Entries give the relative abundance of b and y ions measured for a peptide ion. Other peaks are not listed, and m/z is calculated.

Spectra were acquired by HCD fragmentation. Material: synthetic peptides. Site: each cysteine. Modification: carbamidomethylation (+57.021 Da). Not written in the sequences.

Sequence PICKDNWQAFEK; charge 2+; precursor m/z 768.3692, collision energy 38
147.113 = 752 y1
211.144 = 1000 b2
276.155 = 658 y2
371.175 = 513 b3
423.224 = 721 y3
457.713 = 55 b7²⁺
494.261 = 849 y4
499.270 = 95 b4
521.742 = 53 b8²⁺
557.261 = 36 b9²⁺
583.285 = 128 y9²⁺
614.297 = 126 b5
622.320 = 342 y5
663.301 = 273 y10²⁺
719.843 = 30 y11²⁺
728.340 = 143 b6
808.399 = 268 y6
914.419 = 106 b7
922.442 = 331 y7
1037.469 = 510 y8
1042.477 = 44 b8
1113.515 = 74 b9
1165.564 = 331 y9
1325.594 = 386 y10
1438.678 = 47 y11

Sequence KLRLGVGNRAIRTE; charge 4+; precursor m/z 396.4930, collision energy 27
148.060 = 40 y1
447.928 = 74 y12³⁺
458.752 = 85 y8²⁺
485.623 = 1000 y13³⁺
508.286 = 19 y9²⁺
518.293 = 9 y4
536.797 = 49 y10²⁺
589.330 = 12 y5
593.339 = 19 y11²⁺

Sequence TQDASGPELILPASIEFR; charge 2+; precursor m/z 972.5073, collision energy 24
175.119 = 24 y1
230.114 = 95 b2
322.187 = 45 y2
345.140 = 112 b3
416.178 = 114 b4
451.230 = 68 y3
503.210 = 77 b5
560.231 = 69 b6
564.314 = 26 y4
651.346 = 46 y5
657.284 = 6 b7
692.895 = 38 y12²⁺
721.406 = 14 y13²⁺
722.383 = 26 y6
764.922 = 11 y14²⁺
786.326 = 52 b8
800.441 = 21 y15²⁺
819.436 = 1000 y7
857.954 = 22 y16²⁺
899.411 = 129 b9
921.983 = 8 y17²⁺
932.520 = 582 y8
1012.495 = 200 b10
1045.604 = 290 y9
1125.579 = 202 b11
1158.688 = 98 y10
1222.631 = 4 b12
1287.731 = 14 y11
1293.668 = 13 b13
1380.701 = 8 b14
1384.783 = 238 y12
1441.805 = 212 y13
1493.785 = 10 b15
1528.837 = 161 y14
1599.874 = 30 y15
1622.827 = 8 b16
1714.901 = 56 y16
1769.896 = 3 b17

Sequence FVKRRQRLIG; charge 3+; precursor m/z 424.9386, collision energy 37
189.123 = 237 y2
247.144 = 459 b2
344.224 = 162 b5²⁺
371.738 = 298 y6²⁺
408.254 = 123 b6²⁺
449.788 = 185 y7²⁺
458.309 = 223 y4
486.304 = 429 b7²⁺
513.836 = 1000 y8²⁺
531.340 = 124 b4
563.370 = 766 y9²⁺
586.367 = 537 y5
815.500 = 90 b6

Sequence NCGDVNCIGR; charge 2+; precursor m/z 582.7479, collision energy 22
175.119 = 90 y1
232.140 = 253 y2
275.081 = 621 b2
332.102 = 52 b3
345.224 = 112 y3
445.711 = 11 y8²⁺
447.129 = 142 b4
505.255 = 133 y4
525.726 = 391 y9²⁺
546.198 = 98 b5
619.298 = 418 y5
660.241 = 29 b6
718.366 = 189 y6
833.393 = 125 y7
890.415 = 1000 y8
933.355 = 42 b8
1050.446 = 17 y9

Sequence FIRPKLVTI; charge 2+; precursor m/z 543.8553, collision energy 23
132.102 = 97 y1
233.150 = 794 y2
261.160 = 42 b2
332.218 = 66 y3
413.779 = 180 y7²⁺
417.261 = 187 b3
427.784 = 450 b7²⁺
478.308 = 865 b8²⁺
642.409 = 109 b5
670.450 = 53 y6
755.493 = 273 b6
854.561 = 1000 b7

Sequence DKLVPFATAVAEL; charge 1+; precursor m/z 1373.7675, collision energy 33
244.129 = 395 b2
261.145 = 20 y2
332.182 = 50 y3
357.213 = 514 b3
431.250 = 35 y4
456.282 = 1000 b4
502.287 = 33 y5
553.334 = 86 b5
603.335 = 61 y6
674.372 = 39 y7
700.403 = 341 b6
771.440 = 479 b7
872.488 = 282 b8
918.493 = 767 y9
943.525 = 619 b9
1017.562 = 67 y10
1042.593 = 527 b10
1113.630 = 234 b11
1242.673 = 204 b12
1258.741 = 32 y12

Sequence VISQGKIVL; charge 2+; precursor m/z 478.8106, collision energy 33
132.102 = 334 y1
213.160 = 663 b2
231.170 = 121 y2
300.192 = 32 b3
372.734 = 26 y7²⁺
428.250 = 27 b4
472.349 = 63 y4
485.272 = 48 b5
529.371 = 357 y5
613.367 = 1000 b6
657.429 = 65 y6
726.451 = 535 b7
744.461 = 720 y7
825.519 = 56 b8
857.545 = 56 y8

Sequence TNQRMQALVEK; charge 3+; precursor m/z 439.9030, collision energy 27
147.113 = 223 y1
216.098 = 169 b2
244.658 = 26 y4²⁺
250.632 = 50 b4²⁺
276.155 = 261 y2
316.153 = 45 b5²⁺
375.224 = 239 y3
380.182 = 17 b6²⁺
415.701 = 42 b7²⁺
487.776 = 205 y8²⁺
488.308 = 177 y4
500.258 = 53 b4
551.805 = 1000 y9²⁺
559.345 = 286 y5
608.827 = 757 y10²⁺
631.298 = 60 b5
687.404 = 63 y6
759.357 = 17 b6
818.444 = 29 y7
830.394 = 55 b7
943.478 = 32 b8

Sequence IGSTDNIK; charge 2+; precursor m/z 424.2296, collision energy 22
147.113 = 65 y1
171.113 = 287 b2
258.145 = 23 b3
339.177 = 19 y6²⁺
374.240 = 27 y3
474.219 = 18 b5
489.267 = 50 y4
588.262 = 24 b6
590.314 = 83 y5
677.346 = 450 y6
701.346 = 20 b7
734.368 = 1000 y7

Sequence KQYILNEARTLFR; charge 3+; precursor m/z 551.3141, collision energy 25
175.119 = 25 y1
257.161 = 29 b2
382.232 = 221 y6²⁺
420.224 = 21 b3
503.775 = 36 y8²⁺
536.319 = 31 y4
560.317 = 90 y9²⁺
616.859 = 127 y10²⁺
698.391 = 738 y11²⁺
762.420 = 1000 y12²⁺
889.478 = 59 b7

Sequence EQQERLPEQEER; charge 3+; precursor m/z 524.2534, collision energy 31
175.119 = 132 y1
258.108 = 79 b2
281.135 = 15 y4²⁺
304.162 = 83 y2
336.159 = 11 b5²⁺
386.167 = 16 b3
392.701 = 6 b6²⁺
394.183 = 213 y6²⁺
433.204 = 165 y3
450.725 = 10 y7²⁺
505.749 = 6 b8²⁺
528.775 = 305 y8²⁺
561.263 = 296 y4
593.297 = 486 y9²⁺
657.326 = 1000 y10²⁺
671.311 = 24 b5
690.305 = 168 y5
721.355 = 72 y11²⁺
784.395 = 26 b6
787.358 = 389 y6
900.442 = 40 y7
1010.490 = 14 b8

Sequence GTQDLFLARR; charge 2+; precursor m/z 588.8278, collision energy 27
159.076 = 23 b2
175.119 = 191 y1
287.135 = 13 b3
331.220 = 13 y2
331.708 = 16 y5²⁺
388.250 = 1000 y6²⁺
402.162 = 65 b4
402.257 = 26 y3
445.764 = 45 y7²⁺
501.772 = 18 b9²⁺
509.793 = 72 y8²⁺
515.246 = 40 b5
515.341 = 38 y4
560.317 = 23 y9²⁺
662.314 = 15 b6
662.410 = 51 y5
775.494 = 15 y6
890.521 = 22 y7
1002.537 = 125 b9

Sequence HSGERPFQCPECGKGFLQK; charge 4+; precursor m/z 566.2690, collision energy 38
147.113 = 881 y1
225.098 = 584 b2
275.171 = 119 y2
367.163 = 112 b9³⁺
388.255 = 101 y3
469.250 = 126 y8²⁺
470.225 = 441 b8²⁺
550.241 = 1000 b9²⁺
567.263 = 177 b5
576.584 = 177 b15³⁺
592.345 = 279 y5
663.288 = 461 b11²⁺
771.814 = 292 b13²⁺
777.462 = 203 y7
864.372 = 112 b15²⁺
937.492 = 130 y8
939.443 = 197 b8
1163.588 = 148 y10